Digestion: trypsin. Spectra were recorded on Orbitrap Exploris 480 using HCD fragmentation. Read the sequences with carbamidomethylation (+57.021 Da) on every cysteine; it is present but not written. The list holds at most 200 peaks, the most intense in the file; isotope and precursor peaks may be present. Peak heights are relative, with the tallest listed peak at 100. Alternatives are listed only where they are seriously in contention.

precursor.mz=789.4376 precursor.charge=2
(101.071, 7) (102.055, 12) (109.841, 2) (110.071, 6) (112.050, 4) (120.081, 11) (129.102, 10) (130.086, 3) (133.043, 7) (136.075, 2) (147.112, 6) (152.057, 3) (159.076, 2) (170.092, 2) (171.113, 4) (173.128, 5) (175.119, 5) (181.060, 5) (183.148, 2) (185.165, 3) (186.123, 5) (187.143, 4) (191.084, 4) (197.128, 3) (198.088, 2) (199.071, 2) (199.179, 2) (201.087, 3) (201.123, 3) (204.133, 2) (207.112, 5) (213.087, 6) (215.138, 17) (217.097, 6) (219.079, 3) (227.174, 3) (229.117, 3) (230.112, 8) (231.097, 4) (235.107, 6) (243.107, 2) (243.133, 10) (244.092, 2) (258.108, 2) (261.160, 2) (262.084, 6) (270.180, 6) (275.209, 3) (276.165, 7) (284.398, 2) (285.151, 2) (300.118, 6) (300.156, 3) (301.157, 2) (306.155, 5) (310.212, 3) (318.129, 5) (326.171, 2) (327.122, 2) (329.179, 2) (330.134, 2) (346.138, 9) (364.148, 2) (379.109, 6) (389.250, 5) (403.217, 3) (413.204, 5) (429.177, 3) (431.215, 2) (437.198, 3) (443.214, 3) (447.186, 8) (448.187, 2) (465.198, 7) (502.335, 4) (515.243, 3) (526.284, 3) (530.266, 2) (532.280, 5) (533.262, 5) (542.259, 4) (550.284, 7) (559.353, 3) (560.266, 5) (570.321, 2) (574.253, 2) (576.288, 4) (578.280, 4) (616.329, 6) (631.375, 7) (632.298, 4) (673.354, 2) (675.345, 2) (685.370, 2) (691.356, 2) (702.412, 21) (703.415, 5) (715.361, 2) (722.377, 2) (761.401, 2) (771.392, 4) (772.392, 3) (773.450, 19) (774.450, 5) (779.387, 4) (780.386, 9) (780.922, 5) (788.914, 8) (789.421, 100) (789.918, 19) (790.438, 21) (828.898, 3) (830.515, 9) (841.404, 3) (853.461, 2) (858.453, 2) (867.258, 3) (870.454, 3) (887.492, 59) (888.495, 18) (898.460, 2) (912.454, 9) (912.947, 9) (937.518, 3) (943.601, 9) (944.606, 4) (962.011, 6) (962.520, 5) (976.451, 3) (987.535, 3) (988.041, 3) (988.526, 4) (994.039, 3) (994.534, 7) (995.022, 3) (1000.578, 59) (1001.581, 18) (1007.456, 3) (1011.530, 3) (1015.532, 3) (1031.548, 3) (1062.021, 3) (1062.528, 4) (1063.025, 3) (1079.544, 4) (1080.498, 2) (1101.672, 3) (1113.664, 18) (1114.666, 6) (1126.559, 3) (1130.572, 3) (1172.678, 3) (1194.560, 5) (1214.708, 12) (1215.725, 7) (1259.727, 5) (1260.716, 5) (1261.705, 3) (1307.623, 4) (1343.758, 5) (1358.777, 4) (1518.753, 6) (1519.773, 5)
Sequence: FSETLLNAAELITR
Match probability: 90%
Modified residues: none
Error: +9.2 ppm
Measured neutral mass: 1576.861 Da
Residues whose order the peaks leave open: F1-S2
Fragment annotation: 175.119: y1, 276.165: y2, 389.250: y3, 502.335: y4, 631.375: y5, 702.412: y6, 773.450: y7, 887.492: y8, 1000.578: y9, 1113.664: y10, 1214.708: y11, 1343.758: y12, 235.107: b2, 364.148: b3, 465.198: b4, 578.280: b5, 217.097: b2-H2O, 346.138: b3-H2O, 447.186: b4-H2O, 560.266: b5-H2O, 673.354: b6-H2O, 207.112: a2, 550.284: a5, 780.922: prec-NH3²⁺, 187.143: TL-CO internal, 197.128: TL-H2O internal, 199.179: LL-CO internal, 201.087: AE internal, 213.087: ET-H2O internal, 215.138: TL internal, 227.174: LL internal, 231.097: ET internal, 243.133: EL internal, 300.118: SET-H2O internal, 318.129: SET internal, 431.215: SETL internal, 102.055: immonium E, 120.081: immonium F, 448.187: b4-H2O iso1, 703.415: y6 iso1, 774.450: y7 iso1, 888.495: y8 iso1, 1001.581: y9 iso1, 1114.666: y10 iso1